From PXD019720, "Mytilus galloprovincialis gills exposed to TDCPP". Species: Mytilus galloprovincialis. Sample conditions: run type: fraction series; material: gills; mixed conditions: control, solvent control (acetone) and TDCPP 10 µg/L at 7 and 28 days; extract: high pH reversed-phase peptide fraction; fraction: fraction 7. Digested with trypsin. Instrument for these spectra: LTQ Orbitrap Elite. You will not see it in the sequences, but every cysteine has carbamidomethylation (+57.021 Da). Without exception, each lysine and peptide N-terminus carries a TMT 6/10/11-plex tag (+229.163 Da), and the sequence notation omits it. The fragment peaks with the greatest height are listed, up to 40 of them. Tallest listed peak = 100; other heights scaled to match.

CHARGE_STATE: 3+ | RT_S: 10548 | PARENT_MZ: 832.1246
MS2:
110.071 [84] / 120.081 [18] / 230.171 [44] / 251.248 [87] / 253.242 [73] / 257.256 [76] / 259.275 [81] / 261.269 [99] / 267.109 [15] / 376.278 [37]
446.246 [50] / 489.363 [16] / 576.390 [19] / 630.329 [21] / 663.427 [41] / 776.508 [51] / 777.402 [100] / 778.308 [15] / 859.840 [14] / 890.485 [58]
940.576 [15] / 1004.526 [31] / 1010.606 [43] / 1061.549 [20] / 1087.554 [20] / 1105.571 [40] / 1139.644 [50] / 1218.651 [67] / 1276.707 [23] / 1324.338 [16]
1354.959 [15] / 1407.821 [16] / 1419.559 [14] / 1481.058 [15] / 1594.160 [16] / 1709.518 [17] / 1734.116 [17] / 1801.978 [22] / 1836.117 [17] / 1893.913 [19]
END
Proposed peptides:
* TDPSFINTLHEAYLSSLK (99%)
Mods: only the fixed ones | Formula: C108[13C]8H182N24[15N]2O34 | Theoretical neutral mass: 2493.3521 Da | Precursor error: -0.0 ppm | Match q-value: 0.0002 | Measured neutral mass: 2493.352 Da | Residues the ladder does not order: T1-D2, P3-S4, A12-Y13
Matched peaks:
- 376.278: y_1
- 489.363: y_2
- 576.390: y_3
- 663.427: y_4
- 776.508: y_5
- 1010.606: y_7
- 1139.644: y_8
- 1276.707: y_9
- 446.246: b_2
- 630.329: b_4
- 777.402: b_5
- 890.485: b_6
- 1004.526: b_7
- 1105.571: b_8
- 1218.651: b_9
- 1087.554: b_8-H2O
- 267.109: internal HE
- 110.071: Imm-H
- 120.081: Imm-F
- 230.171: cleaved tag